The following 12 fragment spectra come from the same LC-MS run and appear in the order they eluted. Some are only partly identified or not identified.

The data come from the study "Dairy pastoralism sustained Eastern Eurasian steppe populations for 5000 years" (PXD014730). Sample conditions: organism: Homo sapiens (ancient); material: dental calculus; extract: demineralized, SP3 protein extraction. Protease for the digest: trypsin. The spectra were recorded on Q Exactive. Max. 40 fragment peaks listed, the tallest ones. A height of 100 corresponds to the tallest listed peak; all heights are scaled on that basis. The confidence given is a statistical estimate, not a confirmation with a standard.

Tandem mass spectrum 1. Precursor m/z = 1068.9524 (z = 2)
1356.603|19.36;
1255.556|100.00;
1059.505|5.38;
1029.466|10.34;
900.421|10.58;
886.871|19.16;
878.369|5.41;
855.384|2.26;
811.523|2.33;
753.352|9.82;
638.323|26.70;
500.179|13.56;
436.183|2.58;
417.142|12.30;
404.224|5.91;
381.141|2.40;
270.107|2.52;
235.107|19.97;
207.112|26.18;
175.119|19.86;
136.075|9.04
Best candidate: AYEPDGM[+15.9949]TPEEFDSFGATR with an M+1 precursor
Confidence in the match: secure
Runners-up: none
Matched intensity: 90%
Precursor neutral mass: 2135.890 Da (M+1 peak)
Order not shown by the fragments: A1-Y2, P4-M7, P9-E10, S14-F15, G16-T18
Fragment matches: immonium Y (136.075), y1 (175.119), a2 (207.112), b2 (235.107), internal PDG (270.107), y4 (404.224), internal PDGM[+15.9949] (417.142), y6 (638.323), y7 (753.352), y16^2 (886.871), y8 (900.421), y9 (1029.466), y11 (1255.556), y12 (1356.603)

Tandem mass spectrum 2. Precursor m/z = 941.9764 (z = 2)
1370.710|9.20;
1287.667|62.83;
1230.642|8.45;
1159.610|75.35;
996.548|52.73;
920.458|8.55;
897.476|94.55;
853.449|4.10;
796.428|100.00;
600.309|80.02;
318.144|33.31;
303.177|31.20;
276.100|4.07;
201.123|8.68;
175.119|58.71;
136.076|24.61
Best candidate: FSTLM[+15.9949]GAYVTPVPAQ[+0.9840]QR
Confidence in the match: probable
Runners-up: FSTLM[+15.9949]GAYVTPVPAQQ[+0.9840]R (outside chance)
Matched intensity: 98%
Precursor neutral mass: 1881.938 Da
Order not shown by the fragments: F1-M5, P11-V12, P13-Q15
Fragment matches for the leading candidate: immonium Y (136.076), y1 (175.119), internal VT (201.123), internal M[+15.9949]GA (276.100), y2 (303.177), b3-H2O (318.144), y5 (600.309), y7 (796.428), y8 (897.476), y9 (996.548), y10 (1159.610), y11 (1230.642), y12 (1287.667), y13-CH4SO (1370.710)

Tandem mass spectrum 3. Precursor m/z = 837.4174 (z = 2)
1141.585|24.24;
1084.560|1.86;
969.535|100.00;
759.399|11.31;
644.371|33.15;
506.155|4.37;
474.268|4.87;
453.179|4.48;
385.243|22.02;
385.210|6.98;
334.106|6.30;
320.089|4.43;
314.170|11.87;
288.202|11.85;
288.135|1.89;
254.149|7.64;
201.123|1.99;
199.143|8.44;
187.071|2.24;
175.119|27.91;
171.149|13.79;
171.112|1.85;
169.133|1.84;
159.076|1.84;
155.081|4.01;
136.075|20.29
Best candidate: VVDAM[+15.9949]GN[+0.9840]PIDGLGEIR with an M+1 precursor
Confidence in the match: probable
Runners-up: none
Matched intensity: 80%
Precursor neutral mass: 1672.820 Da (M+1 peak)
Order not shown by the fragments: P8-I9, G11-L12, G13-E14
Fragment matches: internal DA-CO (159.076), internal GL (171.112), a2 (171.149), y1 (175.119), internal DA (187.071), b2 (199.143), y2 (288.202), b3 (314.170), internal M[+15.9949]GN[+0.9840] (320.089), internal DAM[+15.9949] (334.106), b4 (385.210), y4 (474.268), y6 (644.371), y7 (759.399), y9 (969.535), y10 (1084.560), y11 (1141.585)

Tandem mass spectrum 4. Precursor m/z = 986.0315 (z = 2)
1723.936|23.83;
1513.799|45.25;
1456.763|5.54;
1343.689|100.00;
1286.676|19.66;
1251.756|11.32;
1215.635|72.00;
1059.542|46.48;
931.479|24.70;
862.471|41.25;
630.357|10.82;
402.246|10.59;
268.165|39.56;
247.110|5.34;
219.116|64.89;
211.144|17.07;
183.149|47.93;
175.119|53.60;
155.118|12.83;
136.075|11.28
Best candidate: M[+15.9949]VPIGLGAGVQTAEVEINR with an M+1 precursor
Confidence in the match: secure
Runners-up: none
Matched intensity: 94%
Precursor neutral mass: 1970.048 Da (M+1 peak)
Order not shown by the fragments: M1-V2, P3-I4, G5-L6, G9-V10, T12-E14, V15-E16, I17-N18
Fragment matches: y1 (175.119), internal PI-CO (183.149), internal PI (211.144), a2 (219.116), b2 (247.110), internal PIG (268.165), y3 (402.246), y5 (630.357), y17^2 (862.471), y8 (931.479), y9 (1059.542), y11 (1215.635), y12 (1286.676), y13 (1343.689), y15 (1513.799), y17 (1723.936)

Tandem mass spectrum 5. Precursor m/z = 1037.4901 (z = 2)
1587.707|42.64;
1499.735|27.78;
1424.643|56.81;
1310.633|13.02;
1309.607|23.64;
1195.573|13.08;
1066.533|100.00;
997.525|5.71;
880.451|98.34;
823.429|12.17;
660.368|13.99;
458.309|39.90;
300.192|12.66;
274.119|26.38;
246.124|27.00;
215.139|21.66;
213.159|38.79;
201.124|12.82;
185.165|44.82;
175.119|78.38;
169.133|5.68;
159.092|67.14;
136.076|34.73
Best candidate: VLSWYDNEWGYSN[+0.9840]ALVR with an M+1 precursor
Confidence in the match: probable
Runners-up: none
Matched intensity: 91%
Precursor neutral mass: 2072.966 Da (M+1 peak)
Order not shown by the fragments: V1-L2, S12-N13, A14-V16
Fragment matches: immonium Y (136.076), immonium W (159.092), y1 (175.119), a2 (185.165), internal LS (201.124), b2 (213.159), internal SW-CO (246.124), internal SW (274.119), b3 (300.192), y4 (458.309), y6 (660.368), y7 (823.429), y8 (880.451), y9 (1066.533), y10 (1195.573), y11 (1309.607), y12 (1424.643), y13 (1587.707)

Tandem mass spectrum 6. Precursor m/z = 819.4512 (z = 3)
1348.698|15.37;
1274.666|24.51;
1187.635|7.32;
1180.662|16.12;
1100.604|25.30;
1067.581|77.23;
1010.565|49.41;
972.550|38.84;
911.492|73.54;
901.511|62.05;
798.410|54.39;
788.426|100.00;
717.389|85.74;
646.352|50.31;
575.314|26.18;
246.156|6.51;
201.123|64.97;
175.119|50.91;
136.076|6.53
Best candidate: RAAAEEGLLVGISSGAALAAASELAR with an M+2 precursor
Confidence in the match: secure
Runners-up: none
Matched intensity: 97%
Precursor neutral mass: 2455.332 Da (M+2 peak)
Order not shown by the fragments: R1-L8, G15-A16, S22-L24
Fragment matches: y1 (175.119), internal IS (201.123), y2 (246.156), y5 (575.314), y6 (646.352), y7 (717.389), y8 (788.426), b8 (798.410), y9 (901.511), b9 (911.492), y10 (972.550), b10 (1010.565), b11 (1067.581), y12 (1100.604), b12 (1180.662), y13 (1187.635), y14 (1274.666)

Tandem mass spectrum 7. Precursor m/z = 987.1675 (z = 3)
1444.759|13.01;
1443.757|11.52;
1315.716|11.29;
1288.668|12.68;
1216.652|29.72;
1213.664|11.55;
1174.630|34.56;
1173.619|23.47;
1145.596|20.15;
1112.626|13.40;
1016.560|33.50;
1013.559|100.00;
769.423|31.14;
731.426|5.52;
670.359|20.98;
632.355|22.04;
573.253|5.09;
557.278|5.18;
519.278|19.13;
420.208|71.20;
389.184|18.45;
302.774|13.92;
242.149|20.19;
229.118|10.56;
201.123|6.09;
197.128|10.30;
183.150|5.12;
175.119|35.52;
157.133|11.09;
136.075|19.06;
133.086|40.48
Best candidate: ALGM[+15.9949]PAIVGTGEEVTDALAEGDIVLVDGTK with an M+2 precursor
Confidence in the match: probable
Runners-up: none
Matched intensity: 49%
Precursor neutral mass: 2958.481 Da (M+2 peak)
Order not shown by the fragments: L2-G3, P5-A6, G9-L18, G21-I23, D27-K30
Fragment matches: a2 (157.133), internal VT (201.123), internal EV (229.118), b3 (242.149), b4 (389.184), y4 (420.208), y5 (519.278), b6 (557.278), y6 (632.355), b7 (670.359), y7 (731.426), b8 (769.423), y10 (1016.560), y11 (1145.596), y12 (1216.652), y29^2 (1443.757)

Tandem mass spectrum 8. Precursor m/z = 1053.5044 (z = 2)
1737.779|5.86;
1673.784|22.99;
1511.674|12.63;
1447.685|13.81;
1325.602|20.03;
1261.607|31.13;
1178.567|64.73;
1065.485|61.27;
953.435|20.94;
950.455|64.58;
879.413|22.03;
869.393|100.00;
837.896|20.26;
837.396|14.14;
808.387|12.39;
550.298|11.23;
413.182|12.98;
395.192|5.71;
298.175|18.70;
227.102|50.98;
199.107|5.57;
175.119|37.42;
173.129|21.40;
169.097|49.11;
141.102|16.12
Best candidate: SLPVPDWMLDAAEELFDR with an M+2 precursor
Confidence in the match: probable
Runners-up: none
Matched intensity: 44%
Precursor neutral mass: 2104.994 Da (M+2 peak)
Order not shown by the fragments: S1-P3, V4-M8, L15-D17
Fragment matches: a2 (173.129), y1 (175.119), b3 (298.175), y4 (550.298), y6 (808.387), y7 (879.413), y8 (950.455), y9 (1065.485), y10 (1178.567)

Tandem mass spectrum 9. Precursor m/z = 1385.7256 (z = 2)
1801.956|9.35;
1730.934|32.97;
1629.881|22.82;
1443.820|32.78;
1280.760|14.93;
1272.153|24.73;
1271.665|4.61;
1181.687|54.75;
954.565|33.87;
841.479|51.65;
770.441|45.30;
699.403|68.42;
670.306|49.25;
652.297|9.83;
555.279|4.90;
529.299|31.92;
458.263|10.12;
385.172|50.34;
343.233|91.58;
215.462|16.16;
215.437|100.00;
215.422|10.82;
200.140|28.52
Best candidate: N[+0.9840]LPTGEGLNAATGEYVNLLAAGIADPVK with an M+1 precursor
Confidence in the match: favoured
Runners-up: NLPTGEGLN[+0.9840]AATGEYVNLLAAGIADPVK with an M+1 precursor (outside chance)
Precursor neutral mass: 2769.437 Da (M+1 peak)
Fragment matches for the leading candidate: y3 (343.233), internal PTGE (385.172), y4 (458.263), y5 (529.299), internal PTGEGL (555.279), b7-H2O (652.297), b7 (670.306), y7 (699.403), y8 (770.441), y9 (841.479), y10 (954.565), y12 (1181.687), y13 (1280.760), y14 (1443.820), y16 (1629.881), y17 (1730.934), y18 (1801.956)

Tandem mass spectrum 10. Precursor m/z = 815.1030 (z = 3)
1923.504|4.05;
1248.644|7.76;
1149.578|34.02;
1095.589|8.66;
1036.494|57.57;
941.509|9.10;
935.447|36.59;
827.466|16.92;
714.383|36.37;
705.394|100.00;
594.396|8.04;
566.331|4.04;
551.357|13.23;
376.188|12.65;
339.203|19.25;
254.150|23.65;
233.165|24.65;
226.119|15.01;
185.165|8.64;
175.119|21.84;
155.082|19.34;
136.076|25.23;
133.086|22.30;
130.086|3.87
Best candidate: LFDPAGILNPGVVLTDDPQGYLK with an M+1 precursor
Confidence in the match: probable
Runners-up: none
Matched intensity: 85%
Precursor neutral mass: 2442.287 Da (M+1 peak)
Order not shown by the fragments: L1-D3, P4-I7, P10-G11, P18-K23
Fragment matches: y1-NH3 (130.086), immonium Y (136.076), internal PG (155.082), internal PQ (226.119), a2 (233.165), internal PGV (254.150), internal PAGI (339.203), b3 (376.188), internal PAGILN (566.331), y6 (705.394), b7 (714.383), b8 (827.466), y8 (935.447), b9 (941.509), y9 (1036.494), b11 (1095.589), y10 (1149.578), y11 (1248.644)

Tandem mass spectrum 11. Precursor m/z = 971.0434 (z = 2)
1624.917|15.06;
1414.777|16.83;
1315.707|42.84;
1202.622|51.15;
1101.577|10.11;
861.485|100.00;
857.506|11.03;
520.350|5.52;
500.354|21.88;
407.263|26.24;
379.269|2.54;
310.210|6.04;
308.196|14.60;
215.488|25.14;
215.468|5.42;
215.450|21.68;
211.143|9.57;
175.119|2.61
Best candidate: FAPPLVITEDEIDLIVR with an M+1 precursor
Confidence in the match: secure
Runners-up: none
Matched intensity: 86%
Precursor neutral mass: 1940.072 Da (M+1 peak)
Order not shown by the fragments: F1-A2, P4-L5, E9-D10, E11-D13, L14-V16
Fragment matches: y1 (175.119), internal PL (211.143), internal PPL (308.196), internal PLV (310.210), internal PPLV (407.263), y4 (500.354), internal PPLVI (520.350), y7 (857.506), y15^2 (861.485), y9 (1101.577), y10 (1202.622), y11 (1315.707), y12 (1414.777), y14 (1624.917)

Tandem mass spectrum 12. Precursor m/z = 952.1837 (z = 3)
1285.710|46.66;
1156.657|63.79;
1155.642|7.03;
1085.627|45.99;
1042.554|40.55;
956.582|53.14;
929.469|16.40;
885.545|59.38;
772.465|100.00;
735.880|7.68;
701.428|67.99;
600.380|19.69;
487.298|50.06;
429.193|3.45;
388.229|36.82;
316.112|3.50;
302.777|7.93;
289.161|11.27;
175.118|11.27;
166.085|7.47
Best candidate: VM[+15.9949]Q[+0.9840]SGKPLAIIAEDVEAEALATLVVNR
Confidence in the match: favoured
Runners-up: none
Precursor neutral mass: 2853.529 Da
Fragment matches: y1 (175.118), y2 (289.161), internal AED (316.112), y3 (388.229), y4 (487.298), y5 (600.380), y6 (701.428), b14^2 (735.880), y7 (772.465), y8 (885.545), b9 (929.469), y9 (956.582), b10 (1042.554), y10 (1085.627), b11 (1155.642), y11 (1156.657), y12 (1285.710)